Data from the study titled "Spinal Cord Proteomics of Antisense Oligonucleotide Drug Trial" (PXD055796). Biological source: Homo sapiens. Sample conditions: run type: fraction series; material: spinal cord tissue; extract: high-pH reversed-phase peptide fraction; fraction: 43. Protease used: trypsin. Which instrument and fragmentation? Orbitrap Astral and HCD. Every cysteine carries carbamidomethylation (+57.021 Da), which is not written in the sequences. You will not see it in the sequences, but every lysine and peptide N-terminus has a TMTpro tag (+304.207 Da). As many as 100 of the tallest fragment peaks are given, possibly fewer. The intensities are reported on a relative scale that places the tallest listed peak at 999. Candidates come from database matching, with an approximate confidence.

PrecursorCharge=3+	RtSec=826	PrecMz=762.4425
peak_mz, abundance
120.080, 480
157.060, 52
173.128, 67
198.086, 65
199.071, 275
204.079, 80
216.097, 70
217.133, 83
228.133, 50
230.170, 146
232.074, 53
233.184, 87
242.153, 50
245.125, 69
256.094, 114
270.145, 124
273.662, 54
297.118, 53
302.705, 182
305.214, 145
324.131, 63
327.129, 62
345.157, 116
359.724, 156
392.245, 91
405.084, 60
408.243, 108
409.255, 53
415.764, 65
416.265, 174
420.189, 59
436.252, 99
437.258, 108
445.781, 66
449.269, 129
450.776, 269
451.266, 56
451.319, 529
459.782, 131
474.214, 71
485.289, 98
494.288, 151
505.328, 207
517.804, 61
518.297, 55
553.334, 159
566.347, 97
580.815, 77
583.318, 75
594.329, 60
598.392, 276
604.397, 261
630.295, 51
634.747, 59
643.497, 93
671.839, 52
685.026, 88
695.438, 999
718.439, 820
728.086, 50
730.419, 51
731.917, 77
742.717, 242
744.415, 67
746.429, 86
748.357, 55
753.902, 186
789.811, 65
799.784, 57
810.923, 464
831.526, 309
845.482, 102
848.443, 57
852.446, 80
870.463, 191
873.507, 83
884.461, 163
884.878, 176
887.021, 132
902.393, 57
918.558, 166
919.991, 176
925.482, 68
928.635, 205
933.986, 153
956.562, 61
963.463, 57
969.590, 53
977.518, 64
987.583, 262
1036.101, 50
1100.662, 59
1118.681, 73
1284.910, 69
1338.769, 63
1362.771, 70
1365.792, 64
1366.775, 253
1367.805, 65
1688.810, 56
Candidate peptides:
- TVVNISSLCALQPFK - secure, 99%
Mods: only the fixed ones | Organism: Homo sapiens | Stretches of unproven order: T1-V2, S7-L8, C9-Q12
Identified fragments: 695.438 y3, 718.439 b4, 451.319 y1, 120.080 immonium F, 831.526 b5, 598.392 y2, 987.583 b7-H2O, 604.397 b3, 505.328 b2, 918.558 b6, 305.214 whole tag, 345.157 int LCA, 1118.681 b8, 1100.662 b8-H2O